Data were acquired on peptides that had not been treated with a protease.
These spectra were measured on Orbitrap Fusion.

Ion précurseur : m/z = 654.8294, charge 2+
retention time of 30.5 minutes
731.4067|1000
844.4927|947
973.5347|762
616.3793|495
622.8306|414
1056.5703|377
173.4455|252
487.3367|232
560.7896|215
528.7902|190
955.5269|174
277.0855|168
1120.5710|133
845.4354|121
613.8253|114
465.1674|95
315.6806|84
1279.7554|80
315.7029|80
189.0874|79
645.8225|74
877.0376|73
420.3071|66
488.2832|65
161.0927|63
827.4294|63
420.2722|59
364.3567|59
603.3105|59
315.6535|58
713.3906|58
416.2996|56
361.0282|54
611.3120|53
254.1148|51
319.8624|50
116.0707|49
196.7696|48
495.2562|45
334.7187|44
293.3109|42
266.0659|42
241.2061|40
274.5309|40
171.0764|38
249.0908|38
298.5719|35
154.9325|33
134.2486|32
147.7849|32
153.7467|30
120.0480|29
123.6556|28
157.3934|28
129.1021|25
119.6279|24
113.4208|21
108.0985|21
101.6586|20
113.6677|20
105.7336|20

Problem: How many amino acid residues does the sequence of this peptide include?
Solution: 11 residues.

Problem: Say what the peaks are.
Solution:
416.2996,y3
487.3367,y4
616.3793,y5
731.4067,y6
844.4927,y7
973.5347,y8
1120.5710,y9
560.7896,y9^2+
611.3120,y10^2+
189.0874,b2
465.1674,b4
129.1021,y1-H2O
713.3906,y6-H2O
955.5269,y8-H2O
1056.5703,y9-CH4SO
528.7902,y9-CH4SO^2+
171.0764,b2-H2O
161.0927,a2
622.8306,precursor-CH4SO^2+
645.8225,precursor-H2O^2+
249.0908,internal TM(+15.99)
277.0855,internal M(+15.99)E

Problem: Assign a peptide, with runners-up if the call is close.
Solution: STM(+15.99)ELDEALRK (prob. 0.99)

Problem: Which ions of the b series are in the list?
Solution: b2 and b4.

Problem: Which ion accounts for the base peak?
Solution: The ion y6 gives the peak at m/z 731.4067; it corresponds to the last 6 residues (DEALRK), charge 1+.